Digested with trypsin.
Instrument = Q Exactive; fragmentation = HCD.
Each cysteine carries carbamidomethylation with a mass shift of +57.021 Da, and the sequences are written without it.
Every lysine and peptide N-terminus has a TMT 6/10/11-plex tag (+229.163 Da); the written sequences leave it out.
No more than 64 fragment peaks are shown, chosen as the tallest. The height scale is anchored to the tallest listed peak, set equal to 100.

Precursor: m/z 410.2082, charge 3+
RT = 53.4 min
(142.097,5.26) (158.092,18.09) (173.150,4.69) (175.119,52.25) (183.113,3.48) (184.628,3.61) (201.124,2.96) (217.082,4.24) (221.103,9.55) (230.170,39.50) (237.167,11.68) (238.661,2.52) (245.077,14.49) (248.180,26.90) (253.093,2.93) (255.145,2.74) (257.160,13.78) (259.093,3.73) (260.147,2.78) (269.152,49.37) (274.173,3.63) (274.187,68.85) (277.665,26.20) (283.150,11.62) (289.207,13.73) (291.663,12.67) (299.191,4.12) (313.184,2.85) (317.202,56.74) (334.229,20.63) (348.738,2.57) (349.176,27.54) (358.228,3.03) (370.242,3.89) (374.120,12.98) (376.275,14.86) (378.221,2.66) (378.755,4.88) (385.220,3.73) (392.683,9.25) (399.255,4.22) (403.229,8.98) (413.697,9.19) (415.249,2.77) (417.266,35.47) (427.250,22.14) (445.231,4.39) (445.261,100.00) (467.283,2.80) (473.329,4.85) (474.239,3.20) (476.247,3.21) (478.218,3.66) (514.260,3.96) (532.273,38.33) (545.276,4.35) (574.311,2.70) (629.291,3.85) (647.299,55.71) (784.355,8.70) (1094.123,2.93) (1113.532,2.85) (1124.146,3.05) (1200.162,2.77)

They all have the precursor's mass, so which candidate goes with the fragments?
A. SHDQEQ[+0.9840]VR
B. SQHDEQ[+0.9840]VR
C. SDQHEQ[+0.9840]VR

Candidate B. Matches among the b and y ions: 8 for A, 13 for B and 8 for C.

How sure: 99%
Peak assignments: 158.092 y1-NH3, 175.119 y1, 217.082 internal DE-CO, 230.170 cleaved tag, 245.077 internal DE, 253.093 internal HD, 257.160 y2-NH3, 259.093 internal EQ[+0.9840], 274.187 y2, 283.150 b3-NH3²⁺, 289.207 a1, 291.663 b3²⁺, 317.202 b1, 349.176 b4²⁺, 374.120 internal DEQ[+0.9840], 385.220 y3-H2O, 392.683 y6²⁺, 403.229 y3, 413.697 b5²⁺, 417.266 a2, 427.250 b2-H2O, 445.261 b2, 478.218 b6²⁺, 514.260 y4-H2O, 532.273 y4, 629.291 y5-H2O, 647.299 y5, 784.355 y6